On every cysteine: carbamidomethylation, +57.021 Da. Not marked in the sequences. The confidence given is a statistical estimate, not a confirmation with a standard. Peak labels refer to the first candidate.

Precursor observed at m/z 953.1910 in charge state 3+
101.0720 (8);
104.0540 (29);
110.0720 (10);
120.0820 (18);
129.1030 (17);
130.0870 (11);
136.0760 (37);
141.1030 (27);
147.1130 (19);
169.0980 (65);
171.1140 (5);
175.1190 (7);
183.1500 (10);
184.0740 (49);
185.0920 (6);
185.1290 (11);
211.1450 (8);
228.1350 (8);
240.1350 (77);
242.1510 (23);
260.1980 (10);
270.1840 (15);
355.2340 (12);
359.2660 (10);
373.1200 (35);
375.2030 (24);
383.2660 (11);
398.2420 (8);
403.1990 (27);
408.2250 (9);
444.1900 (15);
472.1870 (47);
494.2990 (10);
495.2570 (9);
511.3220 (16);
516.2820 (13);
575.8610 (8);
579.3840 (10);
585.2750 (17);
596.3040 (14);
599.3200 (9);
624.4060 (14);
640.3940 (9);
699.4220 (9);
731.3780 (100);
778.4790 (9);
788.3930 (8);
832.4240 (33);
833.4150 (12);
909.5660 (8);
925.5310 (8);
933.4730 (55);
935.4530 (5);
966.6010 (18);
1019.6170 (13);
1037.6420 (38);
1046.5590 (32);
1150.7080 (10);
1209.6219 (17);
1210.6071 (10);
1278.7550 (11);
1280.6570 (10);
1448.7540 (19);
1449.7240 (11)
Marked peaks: 101.0720 Imm-Q; 104.0540 Imm-M; 129.1030 y1-H2O; 130.0870 y1-NH3; 136.0760 Imm-Y; 141.1030 int PA-CO; 147.1130 y1; 169.0980 int PA; 171.1140 b2; 185.1290 int AI; 240.1350 int PAA; 242.1510 int LQ; 260.1980 y2; 270.1840 b3; 355.2340 int LQL; 359.2660 y3; 373.1200 int PCD; 383.2660 b4; 398.2420 int GVLQ; 403.1990 int PAAY; 472.1870 int PCDV; 494.2990 b5-NH3; 511.3220 b5; 516.2820 int PAAYL; 585.2750 int PCDVI; 596.3040 y10-H2O^2; 624.4060 b6; 731.3780 y6; 832.4240 y7; 933.4730 y8; 966.6010 b10; 1019.6170 b11-H2O; 1037.6420 b11; 1046.5590 y9; 1150.7080 b12; 1209.6219 y10; 1280.6570 y11; 1448.7540 y13
Top hit: LGVLQLLTAGAIAGMPAAYLTTPCDVIK
Reliability: 99%
Modifications: only the fixed ones
Formula: C129H217N31O37S2
Calculated monoisotopic mass: 2856.5493 Da
Precursor mass error: +0.7 ppm
Explained intensity: 76%
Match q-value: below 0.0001
Measured neutral mass: 2856.551 Da

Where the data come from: Species of origin: Neurospora crassa. Sample conditions: strain: FGSC 2489; genotype: wild type; medium: Vogel's salts, pre-grown on 2% sucrose; treatment: D-xylose; dose: 2 mM; time: 2 minute. The protease here was trypsin. Instrument used: Q Exactive.